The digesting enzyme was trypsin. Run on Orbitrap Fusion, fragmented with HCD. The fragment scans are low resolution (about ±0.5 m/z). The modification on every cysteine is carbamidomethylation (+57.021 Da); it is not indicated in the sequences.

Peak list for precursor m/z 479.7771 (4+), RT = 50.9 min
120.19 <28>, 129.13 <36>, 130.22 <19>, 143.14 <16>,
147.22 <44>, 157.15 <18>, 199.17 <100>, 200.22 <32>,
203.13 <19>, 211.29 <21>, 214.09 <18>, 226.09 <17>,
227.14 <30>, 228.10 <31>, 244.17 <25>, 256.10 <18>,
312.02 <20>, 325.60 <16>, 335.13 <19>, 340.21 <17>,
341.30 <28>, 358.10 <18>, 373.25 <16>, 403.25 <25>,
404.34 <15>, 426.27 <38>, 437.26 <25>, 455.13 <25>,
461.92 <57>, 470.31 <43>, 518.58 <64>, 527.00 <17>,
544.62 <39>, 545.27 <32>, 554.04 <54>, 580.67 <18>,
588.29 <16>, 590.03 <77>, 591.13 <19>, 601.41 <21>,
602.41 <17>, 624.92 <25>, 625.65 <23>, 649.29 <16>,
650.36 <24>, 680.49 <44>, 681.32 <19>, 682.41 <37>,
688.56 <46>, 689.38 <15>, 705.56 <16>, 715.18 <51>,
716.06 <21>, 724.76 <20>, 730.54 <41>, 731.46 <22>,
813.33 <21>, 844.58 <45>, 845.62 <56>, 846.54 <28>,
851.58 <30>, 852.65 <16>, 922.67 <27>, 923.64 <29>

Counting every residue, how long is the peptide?
Peptide length = 18 residues.

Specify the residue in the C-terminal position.
Lysine [K].

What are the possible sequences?
1. IINEPTAAALAYGLDKKK (confidence 99%)

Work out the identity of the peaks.
147.22 -> y1, 403.25 -> y3, 688.56 -> y6, 851.58 -> y7, 922.67 -> y8, 461.92 -> y8++, 518.58 -> y9++, 554.04 -> y10++, 624.92 -> y12++, 845.62 -> y16++, 341.30 -> b3, 470.31 -> b4, 199.17 -> a2, 689.38 -> y6 isotope, 852.65 -> y7 isotope

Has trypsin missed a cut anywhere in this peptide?
2, after K16 and K17.